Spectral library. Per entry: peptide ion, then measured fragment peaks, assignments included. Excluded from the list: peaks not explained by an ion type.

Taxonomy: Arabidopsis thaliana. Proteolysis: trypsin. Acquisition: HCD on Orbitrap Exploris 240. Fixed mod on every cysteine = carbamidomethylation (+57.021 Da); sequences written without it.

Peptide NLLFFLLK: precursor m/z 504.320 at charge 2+
(120.081, 100) = imm(F);
(129.103, 24) = y1-H2O+;
(130.087, 15) = y1-NH3+;
(147.114, 28) = y1+;
(200.140, 79) = a2+;
(228.135, 13) = b2+;
(260.199, 14) = y2+;
(341.220, 5) = b3+;
(373.283, 10) = y3+;
(408.227, 22) = int(LFF);
(520.351, 11) = y4+;
(667.420, 20) = y5+;
(780.509, 24) = y6+
Probability correct: 0.99